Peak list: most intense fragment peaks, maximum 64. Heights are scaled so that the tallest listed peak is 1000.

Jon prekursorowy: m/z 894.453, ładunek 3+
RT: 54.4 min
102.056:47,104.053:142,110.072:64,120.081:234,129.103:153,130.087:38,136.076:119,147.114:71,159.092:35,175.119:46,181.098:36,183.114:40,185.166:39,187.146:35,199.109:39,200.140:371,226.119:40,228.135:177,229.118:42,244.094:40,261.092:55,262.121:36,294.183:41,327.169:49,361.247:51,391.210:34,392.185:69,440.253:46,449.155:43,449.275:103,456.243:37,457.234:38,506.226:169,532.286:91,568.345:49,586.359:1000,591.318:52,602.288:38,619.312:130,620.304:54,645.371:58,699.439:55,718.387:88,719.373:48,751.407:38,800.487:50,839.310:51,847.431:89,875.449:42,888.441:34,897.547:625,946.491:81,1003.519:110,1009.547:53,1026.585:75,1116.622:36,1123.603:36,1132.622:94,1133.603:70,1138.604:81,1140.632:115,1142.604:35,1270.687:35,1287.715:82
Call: NIYDIVEVGMMEFNEPTIPQTIK
Confidence: confident, 99%
Modified residues: none; Elemental formula: C120H189N27O38S2; Explained intensity: 82%; Neutral mass: 2680.337 Da; Residues the ladder does not order: N1-I2, Y3-D4, M10-E12, P19-Q20, T21-I22
Assigned peaks:
102.056:47 "imm E",104.053:142 "imm M",110.072:64 "?",120.081:234 "imm F",129.103:153 "y1-H2O",130.087:38 "y1-NH3",136.076:119 "imm Y",147.114:71 "y1",159.092:35 "?",175.119:46 "?",181.098:36 "int. PT-H2O",183.114:40 "?",185.166:39 "?",187.146:35 "?",199.109:39 "int. PT",200.140:371 "a2",226.119:40 "int. PQ",228.135:177 "b2",229.118:42 "int. DI",244.094:40 "int. NE",261.092:55 "int. ME",262.121:36 "int. FN",294.183:41 "?",327.169:49 "int. PQT",361.247:51 "y3",391.210:34 "?",392.185:69 "int. IYD",440.253:46 "int. TIPQ",449.155:43 "int. GMME",449.275:103 "y8^2",456.243:37 "?",457.234:38 "int. DIVE",506.226:169 "b4",532.286:91 "?",568.345:49 "y5-H2O",586.359:1000 "y5",591.318:52 "a5",602.288:38 "b5-NH3",619.312:130 "b5",620.304:54 "?",645.371:58 "?",699.439:55 "y6",718.387:88 "b6",719.373:48 "?",751.407:38 "?",800.487:50 "y7",839.310:51 "?",847.431:89 "b7",875.449:42 "?",888.441:34 "p-H2O^3",897.547:625 "y8",946.491:81 "b8",1003.519:110 "b9",1009.547:53 "y9-NH3",1026.585:75 "y9",1116.622:36 "?",1123.603:36 "y10-NH3",1132.622:94 "?",1133.603:70 "?",1138.604:81 "?",1140.632:115 "y10",1142.604:35 "?",1270.687:35 "y11-NH3",1287.715:82 "y11"

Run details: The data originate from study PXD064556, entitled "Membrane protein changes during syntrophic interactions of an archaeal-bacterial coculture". The study covers Nitratidesulfovibrio vulgaris str. Hildenborough and Methanococcus maripaludis S2. Proteolytic enzyme: trypsin. The instrument in this experiment was Orbitrap Exploris 480; ions were fragmented by HCD.